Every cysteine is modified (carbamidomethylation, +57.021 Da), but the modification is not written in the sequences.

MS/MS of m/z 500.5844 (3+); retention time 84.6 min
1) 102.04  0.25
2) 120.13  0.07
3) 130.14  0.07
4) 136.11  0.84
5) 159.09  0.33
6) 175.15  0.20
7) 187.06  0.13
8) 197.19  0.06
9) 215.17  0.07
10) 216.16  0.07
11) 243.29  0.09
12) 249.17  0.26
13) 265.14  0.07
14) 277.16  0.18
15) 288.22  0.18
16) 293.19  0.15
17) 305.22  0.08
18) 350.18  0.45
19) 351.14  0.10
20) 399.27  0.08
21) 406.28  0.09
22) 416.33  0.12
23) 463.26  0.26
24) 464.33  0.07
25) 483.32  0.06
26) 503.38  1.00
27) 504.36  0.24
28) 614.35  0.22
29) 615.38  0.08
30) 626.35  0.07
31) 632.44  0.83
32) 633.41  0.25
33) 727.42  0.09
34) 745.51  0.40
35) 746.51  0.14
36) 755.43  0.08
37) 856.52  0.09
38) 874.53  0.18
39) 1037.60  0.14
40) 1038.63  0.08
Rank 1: DAYLYELESQLR, very strong
Matched intensity: 80% | Bonds covered: 10 of 11 | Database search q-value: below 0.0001 | Stretches of unproven order: D1-A2
Fragment matches:
1) 102.04  0.25 = n/a
2) 120.13  0.07 = n/a
3) 130.14  0.07 = n/a
4) 136.11  0.84 = immonium Y
5) 159.09  0.33 = a2
6) 175.15  0.20 = y1
7) 187.06  0.13 = b2
8) 197.19  0.06 = n/a
9) 215.17  0.07 = n/a
10) 216.16  0.07 = n/a
11) 243.29  0.09 = n/a
12) 249.17  0.26 = n/a
13) 265.14  0.07 = n/a
14) 277.16  0.18 = n/a
15) 288.22  0.18 = y2
16) 293.19  0.15 = n/a
17) 305.22  0.08 = n/a
18) 350.18  0.45 = b3
19) 351.14  0.10 = b3 iso1
20) 399.27  0.08 = y3-NH3
21) 406.28  0.09 = n/a
22) 416.33  0.12 = y3
23) 463.26  0.26 = b4
24) 464.33  0.07 = b4 iso1
25) 483.32  0.06 = n/a
26) 503.38  1.00 = y4
27) 504.36  0.24 = y4 iso1
28) 614.35  0.22 = y5-H2O
29) 615.38  0.08 = n/a
30) 626.35  0.07 = b5
31) 632.44  0.83 = y5
32) 633.41  0.25 = y5 iso1
33) 727.42  0.09 = y6-H2O or a6
34) 745.51  0.40 = y6
35) 746.51  0.14 = y6 iso1
36) 755.43  0.08 = b6
37) 856.52  0.09 = y7-H2O
38) 874.53  0.18 = y7
39) 1037.60  0.14 = y8
40) 1038.63  0.08 = y8 iso1

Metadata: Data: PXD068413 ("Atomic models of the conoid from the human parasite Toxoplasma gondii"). Taxon: Toxoplasma gondii. The peptides result from digestion with trypsin. Run on Orbitrap Eclipse. Fragments were measured at unit resolution, so match them within 0.5 m/z.